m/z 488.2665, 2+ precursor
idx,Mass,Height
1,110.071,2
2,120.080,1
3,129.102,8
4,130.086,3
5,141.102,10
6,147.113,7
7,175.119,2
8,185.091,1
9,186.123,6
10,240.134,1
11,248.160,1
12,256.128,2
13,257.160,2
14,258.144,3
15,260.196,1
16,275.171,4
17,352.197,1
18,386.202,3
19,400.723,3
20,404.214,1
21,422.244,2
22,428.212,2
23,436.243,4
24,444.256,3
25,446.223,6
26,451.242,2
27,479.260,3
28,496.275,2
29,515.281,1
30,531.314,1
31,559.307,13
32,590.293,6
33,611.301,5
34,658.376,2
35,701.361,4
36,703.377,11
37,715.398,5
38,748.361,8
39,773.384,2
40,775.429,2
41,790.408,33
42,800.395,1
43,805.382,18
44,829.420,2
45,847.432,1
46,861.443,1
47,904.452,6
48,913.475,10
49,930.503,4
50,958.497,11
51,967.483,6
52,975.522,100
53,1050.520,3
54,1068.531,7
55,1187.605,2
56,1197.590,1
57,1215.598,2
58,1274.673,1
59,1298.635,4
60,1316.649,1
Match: (+57.02)-KSLWEQK [60%]; K(+57.02)SLWEQK [30%]
Localization is not certain.
Species: Mus musculus
Measured neutral mass: 974.518 Da
Explained peaks (best match): 975.522 -> prec | 790.408 -> y6 | 703.377 -> y5 | 129.102 -> y1-H2O | 147.113 -> y1 | 186.123 -> b1 | 590.293 -> y4 | 275.171 -> y2 | 701.361 -> b5 | 258.144 -> y2-NH3 | 130.086 -> y1-NH3 | 386.202 -> y3-H2O | 479.260 -> prec-H2O++ | 829.420 -> b6 | 257.160 -> y2-H2O | 773.384 -> y6-NH3 | 256.128 -> b2-NH3 | 404.214 -> y3

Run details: The specimen is from Mus musculus. Sample conditions: material: CD4+ effector T cells; extract: Strep-Tactin affinity purification of PD-1 complexes. The enzyme used for digestion was trypsin. Run on Orbitrap Fusion Lumos. These are deconvoluted peaks, so an ion of higher charge, the precursor included, can appear at its 1+ m/z.